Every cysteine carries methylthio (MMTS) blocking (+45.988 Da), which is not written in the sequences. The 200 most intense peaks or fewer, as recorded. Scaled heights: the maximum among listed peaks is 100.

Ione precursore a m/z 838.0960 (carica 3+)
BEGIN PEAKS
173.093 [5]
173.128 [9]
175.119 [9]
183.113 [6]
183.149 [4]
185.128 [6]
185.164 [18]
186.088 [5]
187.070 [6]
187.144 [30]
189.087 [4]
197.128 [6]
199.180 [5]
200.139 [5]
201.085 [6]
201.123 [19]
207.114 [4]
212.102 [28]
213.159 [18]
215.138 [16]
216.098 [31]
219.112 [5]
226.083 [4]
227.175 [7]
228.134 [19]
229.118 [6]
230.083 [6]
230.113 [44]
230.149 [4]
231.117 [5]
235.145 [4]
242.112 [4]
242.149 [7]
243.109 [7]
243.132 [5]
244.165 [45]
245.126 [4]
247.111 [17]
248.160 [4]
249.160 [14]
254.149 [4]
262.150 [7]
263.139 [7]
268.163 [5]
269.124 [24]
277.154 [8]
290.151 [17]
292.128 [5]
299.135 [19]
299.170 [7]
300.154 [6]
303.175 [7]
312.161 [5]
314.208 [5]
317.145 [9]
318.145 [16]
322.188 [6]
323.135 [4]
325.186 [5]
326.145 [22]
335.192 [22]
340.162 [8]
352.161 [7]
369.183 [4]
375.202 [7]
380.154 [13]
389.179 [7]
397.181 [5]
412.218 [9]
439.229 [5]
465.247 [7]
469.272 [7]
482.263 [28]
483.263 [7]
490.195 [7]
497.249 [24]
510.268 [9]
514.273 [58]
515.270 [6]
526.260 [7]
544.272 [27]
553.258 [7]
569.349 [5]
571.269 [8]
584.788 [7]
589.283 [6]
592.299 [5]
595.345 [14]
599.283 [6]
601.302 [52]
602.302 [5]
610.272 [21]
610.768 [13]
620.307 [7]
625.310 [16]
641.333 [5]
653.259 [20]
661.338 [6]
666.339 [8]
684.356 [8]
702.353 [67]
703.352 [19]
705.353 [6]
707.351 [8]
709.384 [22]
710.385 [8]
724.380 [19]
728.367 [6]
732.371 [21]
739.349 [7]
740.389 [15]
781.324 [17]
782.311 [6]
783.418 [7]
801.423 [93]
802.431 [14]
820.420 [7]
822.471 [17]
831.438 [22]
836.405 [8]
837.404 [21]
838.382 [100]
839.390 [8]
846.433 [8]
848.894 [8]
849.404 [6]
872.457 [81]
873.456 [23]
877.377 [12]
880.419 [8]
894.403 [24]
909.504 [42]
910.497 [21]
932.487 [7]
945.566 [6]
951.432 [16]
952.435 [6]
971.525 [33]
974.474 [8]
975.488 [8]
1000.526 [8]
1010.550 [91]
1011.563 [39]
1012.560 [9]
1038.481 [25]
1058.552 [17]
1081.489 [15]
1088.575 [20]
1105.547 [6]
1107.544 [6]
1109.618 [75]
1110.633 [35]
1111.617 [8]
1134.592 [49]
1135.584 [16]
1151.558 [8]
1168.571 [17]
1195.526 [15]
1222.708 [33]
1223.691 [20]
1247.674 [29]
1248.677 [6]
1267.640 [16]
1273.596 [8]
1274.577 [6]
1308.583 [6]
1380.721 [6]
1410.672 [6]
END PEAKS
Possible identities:
1. VM[+15.9949]ENYQLGPNGAIVTSLNLFSTK (0.99)
Molecular formula: C111H178N28O36S
Calculated monoisotopic mass: 2511.2679 Da
Cleavages seen: 16 of 22
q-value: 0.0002
Protein match: GPN-loop GTPase 1 (NPA3, P47122)
Protein positions: 63-85
Precursor neutral mass: 2511.266 Da
Residues whose order the peaks leave open: V1-M2, E3-N4, P9-A12, T22-K23
Peak annotations: b2-CH4SO 183.113; y2-H2O 230.149; int. GAI 242.149; int. NGA 243.109; b2 247.111; y2 248.160; int. LGP 268.163; int. GPN 269.124; int. QLG 299.170; int. IVT 314.208; int. GPNG 326.145; y3 335.192; int. PNGA 340.162; int. NLF 375.202; y4 482.263; y4 isotope 483.263; b4 490.195; y5 595.345; b5 653.259; y6 709.384; y6 isotope 710.385; b6 781.324; y16-NH3 2+ 801.423; y7 822.471; b7-NH3 877.377; b7 894.403; y8 909.504; b8 951.432; b8 isotope 952.435; y9 1010.550; y10 1109.618; y11 1222.708

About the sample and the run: The sample comes from Saccharomyces cerevisiae. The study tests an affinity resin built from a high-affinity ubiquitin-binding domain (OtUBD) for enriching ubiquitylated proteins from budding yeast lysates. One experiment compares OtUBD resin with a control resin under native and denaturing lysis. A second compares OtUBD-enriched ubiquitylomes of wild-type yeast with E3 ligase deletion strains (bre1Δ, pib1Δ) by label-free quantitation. Conditions of this sample: material: whole cell lysate, affinity pulldown eluate; medium: YPD; time: mid-exponential phase. Digested with trypsin. Source instrument: Q Exactive.